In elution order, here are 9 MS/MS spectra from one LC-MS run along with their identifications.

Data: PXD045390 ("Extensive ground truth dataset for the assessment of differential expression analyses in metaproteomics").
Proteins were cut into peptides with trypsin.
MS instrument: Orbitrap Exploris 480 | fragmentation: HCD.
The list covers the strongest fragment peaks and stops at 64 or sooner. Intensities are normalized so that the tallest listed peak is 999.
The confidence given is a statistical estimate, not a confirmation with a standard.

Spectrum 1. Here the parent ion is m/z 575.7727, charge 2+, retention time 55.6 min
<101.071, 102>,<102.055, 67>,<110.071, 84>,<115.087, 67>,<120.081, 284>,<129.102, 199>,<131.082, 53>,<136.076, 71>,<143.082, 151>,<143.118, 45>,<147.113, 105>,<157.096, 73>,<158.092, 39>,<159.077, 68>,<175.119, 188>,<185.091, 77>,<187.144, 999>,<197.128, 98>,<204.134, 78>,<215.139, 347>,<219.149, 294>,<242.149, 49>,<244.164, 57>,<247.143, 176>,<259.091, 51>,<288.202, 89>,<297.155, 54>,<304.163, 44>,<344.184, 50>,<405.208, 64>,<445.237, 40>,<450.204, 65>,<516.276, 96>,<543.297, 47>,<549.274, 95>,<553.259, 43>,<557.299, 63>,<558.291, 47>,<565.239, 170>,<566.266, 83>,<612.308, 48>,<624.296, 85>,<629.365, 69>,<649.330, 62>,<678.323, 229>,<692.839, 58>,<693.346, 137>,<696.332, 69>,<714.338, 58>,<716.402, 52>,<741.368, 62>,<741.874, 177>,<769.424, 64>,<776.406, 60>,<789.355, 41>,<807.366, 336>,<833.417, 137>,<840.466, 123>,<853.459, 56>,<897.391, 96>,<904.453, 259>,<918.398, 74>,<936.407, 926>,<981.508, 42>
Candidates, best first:
1) TLEELC[Carbamidomethyl]TER (99%)
Error: -2.4 ppm; Matched intensity: 45%; Bond coverage: 7 of 8
Peak assignments: 102.06 imm(E); 158.09 y1-NH3; 175.12 y1; 187.14 a2; 197.13 b2-H2O; 215.14 b2; 259.09 internal EE; 304.16 y2; 344.18 b3; 405.21 y3; 565.24 y4; 678.32 y5; 789.36 y6-H2O; 807.37 y6; 918.40 y7-H2O; 936.41 y7
Further peaks fit a co-eluting peptide: VFAGM[Oxidation]IASNPK (2+, m/z 575.80): 147.11 y1; 244.16 y2; 247.14 b2; 445.24 y4; 516.28 y5; 629.37 y6; 833.42 y8; 904.45 y9

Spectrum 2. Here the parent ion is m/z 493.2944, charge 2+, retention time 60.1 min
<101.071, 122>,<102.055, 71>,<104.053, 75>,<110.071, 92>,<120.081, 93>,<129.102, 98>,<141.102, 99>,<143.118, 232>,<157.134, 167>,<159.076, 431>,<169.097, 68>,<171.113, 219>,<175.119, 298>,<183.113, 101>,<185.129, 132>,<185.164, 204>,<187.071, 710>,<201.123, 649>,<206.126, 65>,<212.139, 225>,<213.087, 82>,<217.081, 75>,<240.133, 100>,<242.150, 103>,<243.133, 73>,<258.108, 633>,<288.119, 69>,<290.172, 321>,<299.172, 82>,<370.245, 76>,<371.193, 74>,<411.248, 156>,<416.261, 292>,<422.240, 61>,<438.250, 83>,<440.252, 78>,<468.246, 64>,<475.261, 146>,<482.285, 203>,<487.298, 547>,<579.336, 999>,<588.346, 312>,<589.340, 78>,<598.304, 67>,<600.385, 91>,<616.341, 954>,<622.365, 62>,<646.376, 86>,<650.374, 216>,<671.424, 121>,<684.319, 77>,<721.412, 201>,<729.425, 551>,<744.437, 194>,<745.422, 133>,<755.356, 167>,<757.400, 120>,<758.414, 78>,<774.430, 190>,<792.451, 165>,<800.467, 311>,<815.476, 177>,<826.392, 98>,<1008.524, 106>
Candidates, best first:
1) GLAGVIATQR (90%)
Error: +2.7 ppm; Matched intensity: 14%; Bond coverage: 6 of 9
Peak assignments: 101.07 imm(Q); 143.12 a2; 171.11 b2; 175.12 y1; 242.15 b3; 299.17 b4; 475.26 y4; 588.35 y5; 744.44 y7; 815.48 y8

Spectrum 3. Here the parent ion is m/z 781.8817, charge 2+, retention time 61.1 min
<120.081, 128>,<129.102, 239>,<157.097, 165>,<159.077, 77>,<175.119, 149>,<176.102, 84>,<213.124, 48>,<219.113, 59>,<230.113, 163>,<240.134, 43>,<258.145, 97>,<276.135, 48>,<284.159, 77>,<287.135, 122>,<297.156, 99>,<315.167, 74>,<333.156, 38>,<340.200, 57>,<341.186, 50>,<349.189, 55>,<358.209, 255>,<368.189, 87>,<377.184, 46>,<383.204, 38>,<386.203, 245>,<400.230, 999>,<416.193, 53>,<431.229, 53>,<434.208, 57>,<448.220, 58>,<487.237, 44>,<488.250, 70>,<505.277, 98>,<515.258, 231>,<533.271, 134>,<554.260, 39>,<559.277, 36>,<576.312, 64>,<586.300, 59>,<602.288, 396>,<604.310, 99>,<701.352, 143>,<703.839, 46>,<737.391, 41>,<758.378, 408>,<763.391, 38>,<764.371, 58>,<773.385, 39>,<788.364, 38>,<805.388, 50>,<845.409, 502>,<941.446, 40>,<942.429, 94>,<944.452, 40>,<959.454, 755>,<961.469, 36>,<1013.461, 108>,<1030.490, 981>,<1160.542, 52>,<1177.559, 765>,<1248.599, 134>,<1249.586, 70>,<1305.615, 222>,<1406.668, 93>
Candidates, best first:
1) GVTGAFANSGVSDPQR (99%)
Error: +0.2 ppm; Matched intensity: 88%; Bond coverage: 13 of 15
Peak assignments: 120.08 imm(F); 129.10 a2; 157.10 b2; 159.08 internal TG; 175.12 y1; 219.11 internal AF; 230.11 internal TGA; 240.13 b3-H2O; 258.15 b3; 276.14 internal GAF; 297.16 b4-H2O; 315.17 b4; 333.16 internal FAN; 358.21 a5; 368.19 b5-H2O; 377.18 internal TGAF; 383.20 y3-NH3; 386.20 b5; 400.23 y3; 505.28 a6; 515.26 y4; 533.27 b6; 576.31 a7; 586.30 b7-H2O; 602.29 y5; 604.31 b7; 701.35 y6; 703.84 y14(2+); 758.38 y7; 788.36 b9-NH3; 805.39 b9; 845.41 y8; 941.45 y9-H2O; 942.43 y9-NH3; 944.45 b11-NH3; 959.45 y9; 961.47 b11; 1013.46 y10-NH3; 1030.49 y10; 1160.54 y11-NH3; 1177.56 y11; 1248.60 y12; 1305.62 y13; 1406.67 y14

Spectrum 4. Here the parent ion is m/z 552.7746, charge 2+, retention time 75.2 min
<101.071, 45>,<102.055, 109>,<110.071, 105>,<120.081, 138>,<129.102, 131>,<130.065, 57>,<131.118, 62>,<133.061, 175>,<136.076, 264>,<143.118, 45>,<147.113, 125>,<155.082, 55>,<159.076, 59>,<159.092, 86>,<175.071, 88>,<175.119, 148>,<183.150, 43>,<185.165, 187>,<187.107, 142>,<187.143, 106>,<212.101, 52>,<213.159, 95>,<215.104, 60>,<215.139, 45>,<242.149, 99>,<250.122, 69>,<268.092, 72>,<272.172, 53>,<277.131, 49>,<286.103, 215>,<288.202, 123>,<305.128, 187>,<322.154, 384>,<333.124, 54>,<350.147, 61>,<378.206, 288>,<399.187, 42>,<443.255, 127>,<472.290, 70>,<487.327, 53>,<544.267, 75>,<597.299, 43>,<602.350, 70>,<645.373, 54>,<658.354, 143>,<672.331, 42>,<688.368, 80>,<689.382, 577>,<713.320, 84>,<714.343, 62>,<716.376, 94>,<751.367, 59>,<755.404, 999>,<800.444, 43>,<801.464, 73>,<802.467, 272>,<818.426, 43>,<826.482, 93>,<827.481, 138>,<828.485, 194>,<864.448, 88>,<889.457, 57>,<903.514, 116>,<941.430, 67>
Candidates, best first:
1) WYPGESLPR (98%)
Error: -4.8 ppm; Matched intensity: 34%; Bond coverage: 5 of 8
Peak assignments: 102.06 imm(E); 136.08 imm(Y); 159.09 imm(W); 175.12 y1; 272.17 y2; 322.15 a2; 350.15 b2; 378.21 y7(2+); 472.29 y4; 544.27 p-NH3(2+); 658.35 y6; 755.40 y7
Further peaks fit a co-eluting peptide: DSTISDVAGLK (2+, m/z 553.29): 147.11 y1; 487.33 y5; 602.35 y6; 689.38 y7; 802.47 y8; 903.51 y9

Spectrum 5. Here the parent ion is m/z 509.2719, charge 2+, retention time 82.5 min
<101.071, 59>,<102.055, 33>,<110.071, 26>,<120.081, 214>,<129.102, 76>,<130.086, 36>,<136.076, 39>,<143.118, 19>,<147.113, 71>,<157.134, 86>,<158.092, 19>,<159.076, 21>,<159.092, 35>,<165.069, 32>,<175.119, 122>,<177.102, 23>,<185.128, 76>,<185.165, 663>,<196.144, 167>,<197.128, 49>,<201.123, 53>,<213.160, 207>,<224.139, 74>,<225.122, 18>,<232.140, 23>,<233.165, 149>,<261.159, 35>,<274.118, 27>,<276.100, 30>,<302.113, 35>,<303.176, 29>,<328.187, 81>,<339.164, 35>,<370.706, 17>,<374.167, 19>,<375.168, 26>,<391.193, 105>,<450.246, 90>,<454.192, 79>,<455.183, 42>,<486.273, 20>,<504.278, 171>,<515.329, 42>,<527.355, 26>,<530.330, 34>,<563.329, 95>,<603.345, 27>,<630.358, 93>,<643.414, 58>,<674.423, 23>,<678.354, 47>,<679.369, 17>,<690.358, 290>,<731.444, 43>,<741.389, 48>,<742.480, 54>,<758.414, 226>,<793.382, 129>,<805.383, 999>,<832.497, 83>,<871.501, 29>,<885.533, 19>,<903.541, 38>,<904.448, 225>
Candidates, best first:
1) IVDWLSER (99%)
Error: +0.1 ppm; Matched intensity: 52%; Bond coverage: 6 of 7
Peak assignments: 102.06 imm(E); 158.09 y1-NH3; 159.09 imm(W); 175.12 y1; 185.17 a2; 201.12 internal LS; 213.16 b2; 274.12 internal DW-CO; 302.11 internal DW; 328.19 b3; 374.17 y3-NH3; 391.19 y3; 504.28 y4; 690.36 y5; 805.38 y6; 904.45 y7
Further peaks fit a co-eluting peptide: IATGFGPIIK (2+, m/z 508.81): 147.11 y1; 185.13 b2; 527.36 y5; 674.42 y6; 731.44 y7; 832.50 y8

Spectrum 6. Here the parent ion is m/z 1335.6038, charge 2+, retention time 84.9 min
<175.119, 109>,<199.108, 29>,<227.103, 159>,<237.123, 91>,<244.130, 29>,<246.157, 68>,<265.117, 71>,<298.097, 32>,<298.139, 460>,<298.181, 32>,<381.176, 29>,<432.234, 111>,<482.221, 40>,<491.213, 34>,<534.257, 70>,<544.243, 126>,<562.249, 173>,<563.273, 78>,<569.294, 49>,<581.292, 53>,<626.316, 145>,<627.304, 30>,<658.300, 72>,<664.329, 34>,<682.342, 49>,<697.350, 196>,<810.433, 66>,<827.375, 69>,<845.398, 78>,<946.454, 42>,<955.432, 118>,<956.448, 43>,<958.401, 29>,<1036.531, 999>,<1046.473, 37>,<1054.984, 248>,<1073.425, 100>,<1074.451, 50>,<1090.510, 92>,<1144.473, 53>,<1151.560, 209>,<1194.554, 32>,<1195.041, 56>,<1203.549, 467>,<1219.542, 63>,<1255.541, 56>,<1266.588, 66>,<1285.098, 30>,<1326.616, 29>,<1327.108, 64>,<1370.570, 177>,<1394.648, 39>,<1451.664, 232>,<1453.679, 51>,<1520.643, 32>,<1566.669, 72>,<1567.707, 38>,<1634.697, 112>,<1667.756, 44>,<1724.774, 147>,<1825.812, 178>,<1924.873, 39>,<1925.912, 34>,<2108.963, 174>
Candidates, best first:
1) TYPEAPSVTGTDGGADDPEIAGHWAR (99%)
Error: -2.4 ppm; Matched intensity: 81%; Bond coverage: 20 of 25
Peak assignments: 175.12 y1; 199.11 internal PE-CO; 227.10 internal PE; 237.12 a2; 246.16 y2; 265.12 b2; 298.14 internal PEA; 432.23 y3; 482.22 internal PEAPS; 491.21 b4; 534.26 a5; 544.24 b5-H2O; 562.25 b5; 569.29 y4; 581.29 internal PEAPSV; 626.32 y5; 697.35 y6; 810.43 y7; 845.40 b8; 946.45 b9; 1036.53 y9; 1046.47 y21-NH3(2+); 1054.98 y21(2+); 1090.51 y22(2+); 1151.56 y10; 1194.55 y24-H2O(2+); 1195.04 y24-NH3(2+); 1203.55 y24(2+); 1219.54 b12; 1266.59 y11; 1285.10 y25(2+); 1326.62 p-H2O(2+); 1327.11 p-NH3(2+); 1394.65 y13; 1451.66 y14; 1634.70 b17; 1667.76 y16; 1724.77 y17; 1825.81 y18; 1924.87 y19; 2108.96 y21

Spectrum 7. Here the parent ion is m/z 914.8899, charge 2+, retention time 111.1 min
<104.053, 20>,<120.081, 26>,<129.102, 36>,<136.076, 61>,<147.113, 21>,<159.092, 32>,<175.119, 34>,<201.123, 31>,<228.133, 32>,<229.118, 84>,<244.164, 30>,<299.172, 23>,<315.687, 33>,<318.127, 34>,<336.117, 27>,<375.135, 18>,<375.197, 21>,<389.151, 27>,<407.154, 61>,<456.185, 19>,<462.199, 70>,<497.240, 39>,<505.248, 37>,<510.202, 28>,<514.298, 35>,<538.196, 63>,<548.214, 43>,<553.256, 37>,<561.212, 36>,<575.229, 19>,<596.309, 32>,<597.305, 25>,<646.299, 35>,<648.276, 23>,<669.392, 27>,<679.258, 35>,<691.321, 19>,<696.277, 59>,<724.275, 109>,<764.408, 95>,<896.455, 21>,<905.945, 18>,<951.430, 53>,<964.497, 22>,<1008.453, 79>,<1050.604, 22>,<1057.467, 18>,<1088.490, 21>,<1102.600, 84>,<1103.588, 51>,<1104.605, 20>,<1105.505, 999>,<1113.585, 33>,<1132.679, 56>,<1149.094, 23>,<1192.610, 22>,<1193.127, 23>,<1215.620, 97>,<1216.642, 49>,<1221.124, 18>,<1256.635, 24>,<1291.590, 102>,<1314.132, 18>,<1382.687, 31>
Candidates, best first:
1) AGYDMWPGPYGEWGSR (99%)
Error: -1.2 ppm; Matched intensity: 55%; Bond coverage: 8 of 15
Peak assignments: 104.05 imm(M); 136.08 imm(Y); 159.09 imm(W); 175.12 y1; 318.13 internal MW; 336.12 internal GYD; 407.15 b4; 505.25 y4; 510.20 a5; 538.20 b5; 553.26 y10(2+); 646.30 y11(2+); 691.32 y6; 696.28 a6; 724.28 b6; 951.43 y8; 1008.45 y9; 1105.51 y10; 1291.59 y11

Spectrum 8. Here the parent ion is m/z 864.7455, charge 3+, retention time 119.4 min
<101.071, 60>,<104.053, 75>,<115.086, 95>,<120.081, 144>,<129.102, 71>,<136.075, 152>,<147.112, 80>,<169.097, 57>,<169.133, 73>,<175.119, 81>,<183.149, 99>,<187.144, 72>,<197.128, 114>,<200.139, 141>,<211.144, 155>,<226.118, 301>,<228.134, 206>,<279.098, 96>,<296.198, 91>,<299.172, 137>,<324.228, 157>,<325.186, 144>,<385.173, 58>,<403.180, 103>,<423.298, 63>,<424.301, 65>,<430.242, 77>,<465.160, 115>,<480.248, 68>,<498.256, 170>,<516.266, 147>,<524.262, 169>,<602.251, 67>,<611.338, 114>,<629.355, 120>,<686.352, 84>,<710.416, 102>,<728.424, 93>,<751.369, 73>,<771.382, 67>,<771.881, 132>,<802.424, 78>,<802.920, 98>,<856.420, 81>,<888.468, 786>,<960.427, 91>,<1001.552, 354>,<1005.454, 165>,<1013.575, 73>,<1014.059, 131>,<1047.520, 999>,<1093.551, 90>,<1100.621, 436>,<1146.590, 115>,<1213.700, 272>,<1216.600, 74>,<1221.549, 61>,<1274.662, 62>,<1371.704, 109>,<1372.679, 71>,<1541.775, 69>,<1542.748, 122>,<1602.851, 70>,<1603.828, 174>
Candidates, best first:
1) MNQEVMNLFNPQVPAQNFDSIR (90%)
Error: -4.4 ppm; Matched intensity: 26%; Bond coverage: 8 of 21
Peak assignments: 101.07 imm(Q); 104.05 imm(M); 120.08 imm(F); 175.12 y1; 325.19 internal PQV; 524.26 y9(2+); 602.25 b5; 686.35 y12(2+); 751.37 y6; 960.43 b8; 1047.52 y9; 1146.59 y10; 1221.55 b10; 1274.66 y11; 1371.70 y12
Further peaks fit a co-eluting peptide: SVDTLIVIPNQNLFR (2+, m/z 864.99): 403.18 b4; 516.27 b5; 629.36 b6; 888.47 y7; 1001.55 y8; 1100.62 y9; 1213.70 y10

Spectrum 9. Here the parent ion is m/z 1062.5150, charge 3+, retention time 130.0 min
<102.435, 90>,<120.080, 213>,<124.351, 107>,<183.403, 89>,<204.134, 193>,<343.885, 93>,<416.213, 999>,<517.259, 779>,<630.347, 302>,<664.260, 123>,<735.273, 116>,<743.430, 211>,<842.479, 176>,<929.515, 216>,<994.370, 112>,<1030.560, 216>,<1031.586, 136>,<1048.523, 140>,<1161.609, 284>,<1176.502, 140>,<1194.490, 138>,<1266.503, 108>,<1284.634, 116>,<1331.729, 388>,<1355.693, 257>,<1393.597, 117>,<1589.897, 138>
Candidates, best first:
1) NYDGDVQSDTVAQGFGSLGLMTSVLLTPDGK (90%)
Error: -0.1 ppm; Matched intensity: 74%; Bond coverage: 13 of 30
Peak assignments: 120.08 imm(F); 204.13 y2; 416.21 y4; 517.26 y5; 630.35 y6; 664.26 b6; 743.43 y7; 929.52 y9; 994.37 b9; 1030.56 y10; 1161.61 y11; 1176.50 b11-H2O; 1194.49 b11; 1331.73 y13; 1393.60 b13